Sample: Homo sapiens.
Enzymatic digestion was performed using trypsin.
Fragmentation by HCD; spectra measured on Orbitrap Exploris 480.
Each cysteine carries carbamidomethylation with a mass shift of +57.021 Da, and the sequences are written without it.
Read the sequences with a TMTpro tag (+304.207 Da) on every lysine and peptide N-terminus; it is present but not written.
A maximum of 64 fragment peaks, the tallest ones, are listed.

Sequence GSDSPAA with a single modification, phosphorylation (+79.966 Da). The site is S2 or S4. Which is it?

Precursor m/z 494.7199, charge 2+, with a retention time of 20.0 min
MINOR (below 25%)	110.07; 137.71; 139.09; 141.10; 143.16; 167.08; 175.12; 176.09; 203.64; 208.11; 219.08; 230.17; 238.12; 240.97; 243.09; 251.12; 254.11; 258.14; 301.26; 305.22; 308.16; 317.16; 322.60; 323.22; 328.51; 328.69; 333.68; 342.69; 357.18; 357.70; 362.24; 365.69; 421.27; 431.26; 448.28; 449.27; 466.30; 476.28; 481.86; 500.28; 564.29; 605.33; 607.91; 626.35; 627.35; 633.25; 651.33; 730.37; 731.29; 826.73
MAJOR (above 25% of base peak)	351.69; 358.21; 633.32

There is a fit between b_2 at 449.27 and b_3 at 564.29 and S4, and none between b_2 at 449.27 and b_3 at 564.29 and S2. The modified residue is S4: GSDS[+79.9663]PAA.

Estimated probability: 99%
Annotated peaks: y_3 = 258.14 | cleaved tag = 305.22 | b_1 = 362.24 | a_2 = 421.27 | b_2-H2O = 431.26 | b_2 = 449.27 | b_3 = 564.29 | b_4-H3PO4 = 633.32 | b_5-H3PO4 = 730.37 | b_4 = 731.29